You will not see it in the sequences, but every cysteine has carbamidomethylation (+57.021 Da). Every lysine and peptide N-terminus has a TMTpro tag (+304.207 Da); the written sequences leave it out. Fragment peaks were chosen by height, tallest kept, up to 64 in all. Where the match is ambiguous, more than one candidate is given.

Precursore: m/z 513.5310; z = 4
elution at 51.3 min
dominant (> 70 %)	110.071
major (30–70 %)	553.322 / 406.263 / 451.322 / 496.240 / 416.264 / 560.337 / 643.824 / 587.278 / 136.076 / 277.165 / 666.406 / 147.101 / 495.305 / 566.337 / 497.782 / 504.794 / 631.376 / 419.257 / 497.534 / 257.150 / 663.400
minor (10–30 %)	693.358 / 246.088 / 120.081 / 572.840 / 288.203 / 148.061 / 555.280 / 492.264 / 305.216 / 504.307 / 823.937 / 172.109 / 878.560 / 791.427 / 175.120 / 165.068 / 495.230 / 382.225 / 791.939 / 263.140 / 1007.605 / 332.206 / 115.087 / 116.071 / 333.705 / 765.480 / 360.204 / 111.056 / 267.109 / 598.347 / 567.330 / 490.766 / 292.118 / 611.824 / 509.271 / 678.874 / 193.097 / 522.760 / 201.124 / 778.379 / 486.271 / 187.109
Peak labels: 110.071 imm. H; 175.120 y1; 267.109 int(EH); 277.165 y4++; 288.203 y2; 305.216 cleaved tag; 333.705 y5++; 382.225 y9+++; 406.263 b1; 416.264 y3; 497.534 p-CH4SO++++; 497.782 p-CH4SO++++ M+1; 504.307 y8++; 509.271 p-NH3++++; 522.760 b7++; 553.322 y4; 560.337 b3; 572.840 y9++; 587.278 b8++; 631.376 b4; 643.824 b9++; 666.406 y5; 693.358 b10++; 765.480 y6; 878.560 y7; 1007.605 y8
Peptide call: TPGAM[Oxidation]EHELVLHQLR
Confidence: 0.99
Lower-ranked matches: none
Mods: oxidation on M5
Elemental formula: C83[13C]7H148N24[15N]2O26S
Theoretical neutral mass: 2050.0954 Da
Precursor error: -0.3 ppm
Share of listed intensity explained: 50%
Cleavages seen: 12 of 14
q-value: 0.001
Order not fixed by the main ion series: P2-G3, M5-E6

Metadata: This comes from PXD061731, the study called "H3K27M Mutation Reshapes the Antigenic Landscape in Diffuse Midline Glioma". Origin (species): Homo sapiens. Proteins were cut into peptides with trypsin. The instrument in this experiment was Orbitrap Exploris 480; ions were fragmented by HCD.